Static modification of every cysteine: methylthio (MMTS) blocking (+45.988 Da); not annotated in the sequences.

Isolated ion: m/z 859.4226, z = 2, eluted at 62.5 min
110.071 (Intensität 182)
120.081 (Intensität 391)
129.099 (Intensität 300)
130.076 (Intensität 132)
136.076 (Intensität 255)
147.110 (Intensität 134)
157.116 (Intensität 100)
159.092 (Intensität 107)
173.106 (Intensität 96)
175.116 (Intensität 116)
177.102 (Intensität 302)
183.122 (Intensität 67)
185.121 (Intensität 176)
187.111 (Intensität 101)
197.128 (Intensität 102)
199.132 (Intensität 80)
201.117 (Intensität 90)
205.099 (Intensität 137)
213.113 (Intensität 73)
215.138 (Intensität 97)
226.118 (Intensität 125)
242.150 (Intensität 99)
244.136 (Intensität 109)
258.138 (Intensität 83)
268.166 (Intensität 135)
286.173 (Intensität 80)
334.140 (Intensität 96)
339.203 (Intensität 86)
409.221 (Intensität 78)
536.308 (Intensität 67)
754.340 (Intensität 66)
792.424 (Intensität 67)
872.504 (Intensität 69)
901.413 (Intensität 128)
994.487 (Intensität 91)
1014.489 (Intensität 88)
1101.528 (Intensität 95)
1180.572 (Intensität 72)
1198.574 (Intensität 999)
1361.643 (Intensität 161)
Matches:
  LATAYPSLFTEDSFR - 0.99
Modifications: none
Mass error: -3.1 ppm
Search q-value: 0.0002
Neutral mass: 1716.831 Da
Residues the ladder does not order: L1-T3, T10-D12, S13-F14
Peaks accounted for: F immonium (120.081), Y immonium (136.076), y1 (175.116), b3-H2O (268.166), b3 (286.173), b4-H2O (339.203), y3 (409.221), y6 (754.340), y7 (901.413), y8 (1014.489), y9 (1101.528), y10-H2O (1180.572), y10 (1198.574), y11 (1361.643)

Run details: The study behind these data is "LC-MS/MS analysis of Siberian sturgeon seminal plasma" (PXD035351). Sample source (organism): Acipenser baerii. Sample details: material: seminal plasma; treatment: LH-RH injection. Protein digestion was performed with trypsin. The experiment used Orbitrap Exploris 480 as its mass spectrometer.